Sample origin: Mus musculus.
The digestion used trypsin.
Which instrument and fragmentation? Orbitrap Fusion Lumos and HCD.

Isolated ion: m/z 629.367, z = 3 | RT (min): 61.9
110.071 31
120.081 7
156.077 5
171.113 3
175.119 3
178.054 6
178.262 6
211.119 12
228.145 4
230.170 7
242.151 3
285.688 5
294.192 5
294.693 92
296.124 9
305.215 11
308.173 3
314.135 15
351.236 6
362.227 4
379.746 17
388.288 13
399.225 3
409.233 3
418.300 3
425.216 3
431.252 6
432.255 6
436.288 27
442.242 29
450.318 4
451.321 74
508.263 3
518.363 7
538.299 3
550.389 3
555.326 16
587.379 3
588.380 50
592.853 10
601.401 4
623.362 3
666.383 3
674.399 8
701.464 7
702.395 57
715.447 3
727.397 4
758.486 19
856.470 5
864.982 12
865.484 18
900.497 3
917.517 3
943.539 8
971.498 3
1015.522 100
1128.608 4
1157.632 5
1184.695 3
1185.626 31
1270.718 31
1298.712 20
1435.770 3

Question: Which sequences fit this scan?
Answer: {"ARVDLFPTDIGLHK[TMTpro]": 0.99}

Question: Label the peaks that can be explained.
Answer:
* 110.07 = immonium H
* 120.08 = immonium F
* 171.11 = IG internal
* 211.12 = b2-NH3
* 228.15 = b2
* 294.69 = y2++
* 296.12 = PTD-H2O internal
* 305.22 = cleaved tag
* 308.17 = GLH internal
* 314.14 = PTD internal
* 351.24 = y3++
* 379.75 = y4++
* 399.23 = DIGL internal
* 425.22 = b4-NH3
* 436.29 = y5++
* 442.24 = b4
* 451.32 = y1
* 508.26 = b9++
* 538.30 = b5-NH3
* 555.33 = b5
* 588.38 = y2
* 592.85 = y8++
* 623.36 = precursor-H2O+++
* 666.38 = y9++
* 674.40 = a6
* 701.46 = y3
* 702.40 = b6
* 758.49 = y4
* 900.50 = b8
* 1015.52 = b9
* 1128.61 = b10
* 1157.63 = a11
* 1184.70 = y8
* 1185.63 = b11
* 1270.72 = a12
* 1298.71 = b12
* 1435.77 = b13

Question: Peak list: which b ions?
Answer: b2, b4, b5, b6, b8, b9, b10, b11, b12 and b13.

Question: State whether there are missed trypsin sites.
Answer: Missed sites: 1, after R2.

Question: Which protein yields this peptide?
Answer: Protein-glutamine gamma-glutamyltransferase 2 (Tgm2, P21981), residues 649 to 662.